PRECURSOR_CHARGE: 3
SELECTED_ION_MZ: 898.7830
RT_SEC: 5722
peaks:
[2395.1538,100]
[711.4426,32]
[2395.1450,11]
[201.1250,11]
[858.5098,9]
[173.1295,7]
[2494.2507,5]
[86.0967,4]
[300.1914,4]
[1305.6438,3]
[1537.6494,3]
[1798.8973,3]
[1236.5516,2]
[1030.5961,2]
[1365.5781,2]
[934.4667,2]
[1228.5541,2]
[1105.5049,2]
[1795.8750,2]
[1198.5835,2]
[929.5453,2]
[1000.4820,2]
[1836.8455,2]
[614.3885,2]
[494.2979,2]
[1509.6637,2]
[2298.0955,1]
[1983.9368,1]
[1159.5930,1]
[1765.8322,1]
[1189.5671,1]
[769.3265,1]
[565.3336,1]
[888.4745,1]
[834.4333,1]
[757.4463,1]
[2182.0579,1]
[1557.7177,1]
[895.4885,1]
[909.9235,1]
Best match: SLVPDDEYLTRDMETAFPPSLVAK
ID confidence: 90%
PTMs: none; Chemical formula: C120H188N28O40S; Calculated mass: 2693.3258 Da; Mass error: +0.5 ppm; Share of listed intensity explained: 42%; Order not fixed by the main ion series: S1-L2, D5-Y8, L9-E14, P19-L21, V22-K24
Assigned peaks: y7 (711.44), y21 (2395.15), b2 (201.13), y8 (858.51), a2 (173.13), y22 (2494.25), Imm-L/I (86.10), b3 (300.19), y10 (1030.60), y9 (929.55), b16 (1836.85), y6 (614.39), internal PPSLV (494.30), y20 (2298.10), b17 (1983.94), b21 2+ (1189.57), internal PPSLVA (565.33), y16 2+ (888.47), b16-H2O 2+ (909.92)

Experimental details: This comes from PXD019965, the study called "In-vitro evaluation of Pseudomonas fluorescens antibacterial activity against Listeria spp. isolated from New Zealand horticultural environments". The sample was obtained from Pseudomonas fluorescens. Pseudomonas fluorescens isolates from an apple packhouse that inhibit Listeria on solid media were profiled by whole-cell lysate proteomics to compare secretion system proteins, especially the type VI secretion system, among strains. Four strains were analysed. The proteins underwent trypsin digestion. The instrument in this experiment was TripleTOF 6600.